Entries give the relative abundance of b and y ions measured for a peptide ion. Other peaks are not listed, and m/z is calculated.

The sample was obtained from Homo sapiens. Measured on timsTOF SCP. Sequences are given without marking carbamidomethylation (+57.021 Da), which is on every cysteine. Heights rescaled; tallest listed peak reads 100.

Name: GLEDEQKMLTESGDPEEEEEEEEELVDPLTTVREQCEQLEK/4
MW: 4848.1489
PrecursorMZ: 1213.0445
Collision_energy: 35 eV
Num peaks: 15
637.8003 99 b11++
672.2835 37 b6
710.3484 89 y11++
767.3405 58 b14++
800.3785 70 b7
880.3882 96 b16++
923.4542 12 y15++
931.4189 43 b8
944.9095 60 b17++
972.9884 49 y16++
1009.4308 58 b18++
1029.5304 100 y17++
1094.0518 81 y18++
1145.5507 49 b10
1274.5933 40 b11

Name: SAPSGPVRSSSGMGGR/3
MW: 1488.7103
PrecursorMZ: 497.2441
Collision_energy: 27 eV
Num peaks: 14
400.1827 33 b5
447.7141 34 y9++
477.2238 38 y5
497.2354 18 b6
497.2484 33 y10++
545.7747 36 y11++
564.2559 18 y6
574.2855 42 y12++
596.3038 22 b7
617.8015 90 y13++
651.2879 9 y7
658.3066 17 b15++
666.3279 100 y14++
738.3199 25 y8

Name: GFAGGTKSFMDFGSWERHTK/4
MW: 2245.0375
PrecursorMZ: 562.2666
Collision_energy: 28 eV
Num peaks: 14
248.1605 72 y2
276.1343 24 b3
385.2194 17 y3
472.2408 37 y7++
491.2249 23 b6
541.3205 32 y4
550.2475 56 b11++
574.2858 100 y9++
623.7817 40 b12++
631.7993 51 y10++
670.3631 17 y5
814.3698 32 y13++
856.4424 47 y6
928.9410 33 y15++

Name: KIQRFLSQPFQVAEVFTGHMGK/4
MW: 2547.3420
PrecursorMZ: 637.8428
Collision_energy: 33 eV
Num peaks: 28
335.1747 34 y3
370.2449 23 b3
389.1892 20 y7++
393.7529 64 b6++
437.2689 29 b7++
472.2337 61 y4
501.2982 95 b8++
526.3460 37 b4
529.2551 100 y5
549.8246 97 b9++
588.2975 75 y11++
623.3588 96 b10++
630.3028 47 y6
673.4144 23 b5
687.3881 63 b11++
725.8610 42 y13++
736.9222 58 b12++
772.4408 36 b13++
774.3874 29 y14++
777.3712 21 y7
786.4985 6 b6
836.9621 42 b14++
873.5305 14 b7
876.4396 38 y8
1001.5891 6 b8
1010.5544 44 b17++
1076.5193 27 y10
1245.7102 14 b10

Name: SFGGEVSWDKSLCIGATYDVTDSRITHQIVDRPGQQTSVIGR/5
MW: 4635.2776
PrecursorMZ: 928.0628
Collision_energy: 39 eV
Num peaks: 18
173.1159 92 y3++
235.1077 56 b2
345.2245 24 y3
349.1506 44 b4
478.1932 65 b5
577.2617 86 b6
590.7671 71 b11++
632.3726 35 y6
647.3091 22 b12++
664.2937 20 b7
727.3245 100 b13++
760.4312 49 y7
827.4552 66 y15++
1124.6171 48 y20++
1180.5270 31 b11
1238.5522 29 b23++
1293.6110 39 b12
1316.6028 31 b24++

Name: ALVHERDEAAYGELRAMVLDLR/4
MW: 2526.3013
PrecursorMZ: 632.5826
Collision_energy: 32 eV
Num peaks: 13
284.1969 14 b3
288.2030 100 y2
403.2299 41 y3
475.7382 27 b8++
543.8262 25 y9++
546.7753 28 b10++
550.2984 20 b5
636.8583 10 y11++
718.3900 31 y12++
753.9085 24 y13++
789.4271 30 y14++
1120.5601 34 b20++
1312.6281 36 b12

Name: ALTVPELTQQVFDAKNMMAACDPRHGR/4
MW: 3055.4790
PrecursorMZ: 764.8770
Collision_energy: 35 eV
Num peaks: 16
286.1761 100 b3
311.6802 68 y5++
369.1937 37 y6++
369.1993 38 y3
385.2445 31 b4
449.2090 56 y7++
622.3532 63 y5
651.2866 39 y11++
708.3081 27 y12++
772.3556 22 y13++
865.3876 34 y15++
878.4674 35 b16++
938.9218 33 y16++
968.4479 18 y8
988.4560 42 y17++
1052.4854 47 y18++

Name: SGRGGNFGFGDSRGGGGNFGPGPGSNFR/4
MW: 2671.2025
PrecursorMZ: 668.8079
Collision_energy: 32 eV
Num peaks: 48
301.1619 12 b3
322.1874 8 y2
338.6617 7 b7++
339.1719 50 y6++
358.1833 4 b4
367.1725 6 b8++
367.6826 6 y7++
415.2048 5 b5
416.2090 61 y8++
436.2303 11 y3
440.7067 6 b9++
444.7198 11 y9++
469.2174 10 b10++
518.2540 8 y10++
523.2623 10 y4
526.7308 8 b11++
529.2477 19 b6
570.2469 4 b12++
580.2838 40 y5
632.2969 2 y13++
648.2974 5 b13++
660.8076 9 y14++
676.3162 9 b7
676.8082 5 b14++
677.3365 30 y6
689.3184 6 y15++
705.3189 2 b15++
733.3376 30 b8
733.8297 6 b16++
734.3580 80 y7
762.3403 14 b17++
767.3689 3 y16++
810.8849 7 y17++
819.3618 100 b18++
831.4108 55 y8
880.4060 22 b9
888.4323 14 y9
892.8960 14 b19++
896.9091 8 y19++
921.4067 51 b20++
937.4275 9 b10
970.4434 6 y20++
998.4438 25 b22++
998.9540 17 y21++
1035.5006 5 y10
1052.4545 11 b11
1139.4865 3 b12
1149.5436 1 y11

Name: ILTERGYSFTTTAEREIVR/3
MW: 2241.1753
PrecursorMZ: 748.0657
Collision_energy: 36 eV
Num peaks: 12
227.1754 54 b2
336.7112 61 y5++
387.2714 31 y3
584.8035 48 b10++
613.3668 80 b5
705.3728 40 y12++
815.4152 100 y14++
833.4516 32 b7
893.4658 33 y15++
920.4836 34 b8
1008.5109 19 y17++
1034.5391 6 b18++

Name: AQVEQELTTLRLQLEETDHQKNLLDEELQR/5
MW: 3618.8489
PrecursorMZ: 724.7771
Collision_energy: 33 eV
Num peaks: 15
299.1714 11 b3
303.1775 52 y2
416.2616 92 y3
428.2140 57 b4
545.3042 36 y4
565.2960 46 y9++
629.3435 84 y10++
674.3468 24 y5
685.3151 100 b6
761.9023 69 y12++
789.3737 46 y6
819.4157 57 y13++
934.4609 72 y15++
998.9822 62 y16++
1129.5848 63 y9

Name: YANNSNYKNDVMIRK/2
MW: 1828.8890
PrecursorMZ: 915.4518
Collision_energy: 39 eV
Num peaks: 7
416.2980 100 y3
547.3384 71 y4
550.2256 41 b5
827.3318 48 b7
875.4767 67 y7
1003.5717 80 y8
1367.7100 84 y11